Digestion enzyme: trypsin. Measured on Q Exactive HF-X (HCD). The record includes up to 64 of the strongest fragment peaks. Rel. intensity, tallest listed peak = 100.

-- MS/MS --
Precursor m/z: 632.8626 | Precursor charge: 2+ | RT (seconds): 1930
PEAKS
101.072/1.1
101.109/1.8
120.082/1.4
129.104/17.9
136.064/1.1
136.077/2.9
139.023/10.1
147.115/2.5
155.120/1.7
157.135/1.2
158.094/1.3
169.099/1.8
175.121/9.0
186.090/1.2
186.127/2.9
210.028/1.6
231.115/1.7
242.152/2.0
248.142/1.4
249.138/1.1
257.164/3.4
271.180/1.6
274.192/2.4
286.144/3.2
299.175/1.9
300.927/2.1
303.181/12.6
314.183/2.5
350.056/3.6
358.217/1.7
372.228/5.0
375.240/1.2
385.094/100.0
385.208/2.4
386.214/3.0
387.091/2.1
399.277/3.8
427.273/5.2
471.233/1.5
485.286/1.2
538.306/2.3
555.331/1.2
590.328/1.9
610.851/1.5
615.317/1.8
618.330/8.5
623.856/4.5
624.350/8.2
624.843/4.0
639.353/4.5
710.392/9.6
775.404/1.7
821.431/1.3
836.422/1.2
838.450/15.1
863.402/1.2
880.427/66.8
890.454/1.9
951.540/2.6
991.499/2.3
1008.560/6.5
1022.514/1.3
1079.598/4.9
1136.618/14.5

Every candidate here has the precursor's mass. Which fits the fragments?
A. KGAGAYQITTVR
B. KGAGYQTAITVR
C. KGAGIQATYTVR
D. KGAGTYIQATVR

Candidate C: KGAGIQATYTVR. Number of matched b and y ions: 10 for A, 10 for B, 16 for C and 10 for D.

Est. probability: 0.99
Fragment ions: y7 (838.450), y11 (1136.618), y6 (710.392), y1 (175.121), parent-17(2+) (624.350), y9 (1008.560), b5 (427.273), y10 (1079.598), y5 (639.353), parent-18(2+) (623.856), a5 (399.277), b3 (257.164), b2 (186.127), imm Y (136.077), y8 (951.540), b4 (314.183), y2 (274.192), y4 (538.306), int AGI (242.152), int GIQ (299.175), b2-17 (169.099), a1 (101.109), y3-17 (358.217), y1-17 (158.094), y7-17 (821.431), b6 (555.331), int GAG (186.090), y3 (375.240), imm Q (101.072)